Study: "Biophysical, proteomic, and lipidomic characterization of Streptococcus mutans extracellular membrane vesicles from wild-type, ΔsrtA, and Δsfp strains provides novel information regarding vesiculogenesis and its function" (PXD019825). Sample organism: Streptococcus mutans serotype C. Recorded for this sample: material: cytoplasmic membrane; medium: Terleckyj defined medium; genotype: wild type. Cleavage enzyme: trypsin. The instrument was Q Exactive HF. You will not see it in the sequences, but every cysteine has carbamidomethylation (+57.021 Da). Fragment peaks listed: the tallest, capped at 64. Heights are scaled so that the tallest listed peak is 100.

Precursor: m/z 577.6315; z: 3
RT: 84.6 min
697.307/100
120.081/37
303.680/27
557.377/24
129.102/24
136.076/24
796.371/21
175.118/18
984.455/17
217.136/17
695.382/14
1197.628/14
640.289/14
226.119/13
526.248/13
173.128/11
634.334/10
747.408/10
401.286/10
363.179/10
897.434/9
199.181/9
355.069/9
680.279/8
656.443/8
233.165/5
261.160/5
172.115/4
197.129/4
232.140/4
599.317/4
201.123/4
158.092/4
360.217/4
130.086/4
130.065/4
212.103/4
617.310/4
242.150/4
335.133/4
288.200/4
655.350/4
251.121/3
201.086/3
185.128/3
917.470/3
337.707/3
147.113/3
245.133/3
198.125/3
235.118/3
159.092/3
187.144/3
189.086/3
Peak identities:
- y(1), 175.118
- y(2), 232.140
- y(3), 363.179
- y(4), 526.248
- y(5), 640.289
- y(6), 697.307
- y(7), 796.371
- y(8), 897.434
- y(9), 984.455
- b(2), 245.133
- b(5), 634.334
- b(6), 747.408
- y(1)-NH3, 158.092
- y(6)-NH3, 680.279
- b(5)-NH3, 617.310
- a(2), 217.136
- internal-LS-CO, 173.128
- internal-ST, 189.086
- internal-LS, 201.123
- internal-FL-CO, 233.165
- internal-FL, 261.160
- internal-GNY, 335.133
- immonium F, 120.081
- immonium Y, 136.076
Peptide call: MLKNFLSTVGNYMGR
Assignment confidence: almost certain, 99%
Could also be: none close
Formula: C76H123N21O21S2
Monoisotopic mass: 1729.8644 Da
Precursor mass error: +4.8 ppm
Intensity explained: 62%
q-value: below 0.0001
Measured neutral mass: 1729.873 Da